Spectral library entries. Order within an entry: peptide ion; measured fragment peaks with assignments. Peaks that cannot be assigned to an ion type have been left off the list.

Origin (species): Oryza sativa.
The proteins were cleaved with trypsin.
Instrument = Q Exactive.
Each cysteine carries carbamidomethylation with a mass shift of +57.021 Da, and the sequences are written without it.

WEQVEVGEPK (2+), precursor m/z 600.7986
101.0714,"24" [immonium Q]
129.1022,"79" [y1-H2O]
130.0864,"16" [y1-NH3]
147.1125,"43" [y1]
159.0919,"99" [immonium W]
244.1646,"100" [y2]
288.1360,"13" [a2]
316.1303,"17" [b2]
427.1602,"14" [b3-NH3]
430.2290,"27" [y4]
529.2958,"15" [y5]
655.2751,"13" [b5-NH3]
658.3366,"26" [y6]
757.4221,"28" [y7]
1014.5143,"14" [y9]
Confidence in the match: confident, 99%

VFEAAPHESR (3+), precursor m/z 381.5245
102.0553,"12" [immonium E]
110.0715,"92" [immonium H]
120.0809,"100" [immonium F]
175.1188,"32" [y1]
219.1487,"19" [a2]
262.1505,"11" [y2]
264.6301,"23" [y4^2]
313.1571,"34" [y5^2]
348.1562,"4" [internal FEA]
384.1928,"4" [y7^2]
391.1937,"4" [y3]
439.7094,"7" [y8-H2O^2]
451.1928,"12" [internal PHES]
528.2502,"12" [y4]
625.2981,"24" [y5]
767.3828,"6" [y7]
Confidence in the match: confident, 99%

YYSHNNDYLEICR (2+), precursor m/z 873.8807
110.0717,"89" [immonium H]
136.0759,"100" [immonium Y]
175.1188,"20" [y1]
197.1036,"13" [internal SH-CO]
225.0982,"56" [internal SH]
277.1552,"25" [internal YL]
299.1379,"38" [a2]
448.2314,"13" [y3]
577.2782,"21" [y4]
665.2677,"13" [b5]
667.3018,"74" [y10^2]
710.8158,"70" [y11^2]
792.3438,"13" [y12^2]
853.4217,"24" [y6]
865.3587,"16" [parent-NH3^2]
968.4528,"18" [y7]
1082.4919,"49" [y8]
1196.5380,"90" [y9]
1420.6235,"17" [y11]
Confidence in the match: confident, 99%

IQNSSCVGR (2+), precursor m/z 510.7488
133.0430,"3" [immonium C(cam)]
175.1194,"13" [y1]
225.1239,"19" [b2-NH3]
232.1411,"21" [y2]
242.1506,"30" [b2]
331.2088,"12" [y3]
445.2015,"15" [y8-H2O^2]
491.2414,"12" [y4]
578.2693,"15" [y5]
665.3035,"27" [y6]
762.3166,"4" [y7-NH3]
779.3466,"100" [y7]
890.3759,"16" [y8-NH3]
907.4037,"7" [y8]
Confidence in the match: confident, 99%